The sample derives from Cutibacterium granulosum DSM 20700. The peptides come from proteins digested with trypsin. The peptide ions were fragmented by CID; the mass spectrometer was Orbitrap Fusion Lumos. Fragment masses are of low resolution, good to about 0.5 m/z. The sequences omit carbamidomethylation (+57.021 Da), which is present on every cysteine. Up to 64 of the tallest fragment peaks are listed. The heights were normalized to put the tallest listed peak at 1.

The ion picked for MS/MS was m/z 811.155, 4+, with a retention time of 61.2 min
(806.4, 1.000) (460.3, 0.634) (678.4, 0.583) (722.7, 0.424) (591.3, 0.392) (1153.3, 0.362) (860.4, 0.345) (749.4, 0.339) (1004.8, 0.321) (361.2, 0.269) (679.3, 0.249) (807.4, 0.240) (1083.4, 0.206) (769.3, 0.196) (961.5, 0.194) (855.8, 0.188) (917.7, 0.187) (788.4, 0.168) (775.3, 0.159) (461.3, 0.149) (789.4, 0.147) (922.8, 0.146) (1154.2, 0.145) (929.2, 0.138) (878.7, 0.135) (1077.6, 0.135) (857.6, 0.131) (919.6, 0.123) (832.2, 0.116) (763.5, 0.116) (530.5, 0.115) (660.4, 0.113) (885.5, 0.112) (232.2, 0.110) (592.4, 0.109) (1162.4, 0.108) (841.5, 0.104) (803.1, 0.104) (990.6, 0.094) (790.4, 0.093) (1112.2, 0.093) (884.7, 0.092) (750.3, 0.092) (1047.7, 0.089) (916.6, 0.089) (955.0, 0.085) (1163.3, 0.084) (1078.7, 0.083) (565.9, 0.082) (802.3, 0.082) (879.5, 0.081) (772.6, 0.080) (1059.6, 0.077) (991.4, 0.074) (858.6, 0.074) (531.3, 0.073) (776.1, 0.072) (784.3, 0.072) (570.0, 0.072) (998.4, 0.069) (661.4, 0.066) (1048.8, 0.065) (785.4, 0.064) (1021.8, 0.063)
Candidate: LGAHLAPGTTVMHEGFVNFNAGTLGASMVEGR
Match confidence: high, 99%
Other candidates: none close
Elemental formula: C141H221N41O43S2
Monoisotopic mass: 3240.5808 Da
Cleavages seen: 11 of 31
Observed mass: 3240.591 Da
Residues the ladder does not order: L1-G15, F16-V17, N18-N20, G22-L24, G31-R32
Fragment assignments: 232.2 -> y2 | 361.2 -> y3 | 460.3 -> y4 | 591.3 -> y5 | 678.4 -> y6 | 749.4 -> y7 | 806.4 -> y8 | 1077.6 -> y11 | 885.5 -> y17++ | 860.4 -> b17++ | 1047.7 -> b20++ | 722.7 -> b21+++ | 961.5 -> b29+++ | 788.4 -> y8-H2O | 1059.6 -> y11-H2O | 660.4 -> b7 or y6-H2O | 775.3 -> y22+++ or b23+++ | 919.6 -> b10 or y9 | 990.6 -> b19++ or a11 | 1153.3 -> b23-H2O++ or y22-H2O++ | 1162.4 -> y22++ or b23++ | 461.3 -> y4 iso1 | 592.4 -> y5 iso1 | 679.3 -> y6 iso1 | 750.3 -> y7 iso1 | 807.4 -> y8 iso1 | 1078.7 -> y11 iso1